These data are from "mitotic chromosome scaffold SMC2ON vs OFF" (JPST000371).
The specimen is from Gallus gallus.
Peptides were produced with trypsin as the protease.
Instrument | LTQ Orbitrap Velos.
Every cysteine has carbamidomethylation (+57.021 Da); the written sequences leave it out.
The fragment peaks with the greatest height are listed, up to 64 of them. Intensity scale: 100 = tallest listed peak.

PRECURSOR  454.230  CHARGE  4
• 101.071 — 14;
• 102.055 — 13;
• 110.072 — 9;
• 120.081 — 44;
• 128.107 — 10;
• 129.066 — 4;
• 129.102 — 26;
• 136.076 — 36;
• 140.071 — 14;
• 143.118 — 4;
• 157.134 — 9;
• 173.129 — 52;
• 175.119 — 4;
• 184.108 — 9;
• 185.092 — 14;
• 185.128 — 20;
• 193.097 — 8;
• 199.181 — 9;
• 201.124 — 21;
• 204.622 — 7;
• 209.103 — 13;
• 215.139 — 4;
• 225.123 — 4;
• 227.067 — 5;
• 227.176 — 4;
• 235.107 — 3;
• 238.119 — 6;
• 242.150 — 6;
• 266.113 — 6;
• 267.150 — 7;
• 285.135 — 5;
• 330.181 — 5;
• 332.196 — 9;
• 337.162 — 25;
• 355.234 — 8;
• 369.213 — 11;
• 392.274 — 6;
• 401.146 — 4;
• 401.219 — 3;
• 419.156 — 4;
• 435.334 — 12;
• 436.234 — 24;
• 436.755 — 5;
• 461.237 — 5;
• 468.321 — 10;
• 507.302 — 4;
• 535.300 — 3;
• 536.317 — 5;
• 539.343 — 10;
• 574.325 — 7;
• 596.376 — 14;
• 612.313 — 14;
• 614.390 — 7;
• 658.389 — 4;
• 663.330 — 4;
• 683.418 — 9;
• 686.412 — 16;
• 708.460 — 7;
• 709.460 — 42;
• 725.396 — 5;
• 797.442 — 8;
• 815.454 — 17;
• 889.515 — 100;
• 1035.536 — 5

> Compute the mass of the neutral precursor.
Applying (m/z − 1.00728) × 4 yields 1812.891 Da.

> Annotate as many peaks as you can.
185.128 is y1+; 392.274 is y3+; 539.343 is y4+; 686.412 is y5+; 815.454 is y6+; 1035.536 is y8+; 209.103 is b2+; 337.162 is b3+; 436.234 is b4+; 535.300 is b5+; 797.442 is y6-H2O+; 507.302 is a5+; 101.071 is imm Q; 102.055 is imm E; 110.072 is imm H; 120.081 is imm F; 136.076 is imm Y

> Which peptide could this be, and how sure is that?
1) AHQVVEDGYEFFAK[Label:13C(6)15N(2)]R[Label:13C(6)15N(4)]	0.99

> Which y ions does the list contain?
y1, y3, y4, y5, y6 and y8.

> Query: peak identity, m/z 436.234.
The peak at m/z 436.234 belongs to b4+, i.e. the first 4 residues (AHQV), charge 1+.

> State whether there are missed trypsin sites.
None present.

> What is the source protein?
Serine/threonine-protein phosphatase PP1-beta catalytic subunit (PPP1CB, P62207), residues 246 to 260 (not unique: other genes encoding it, 2).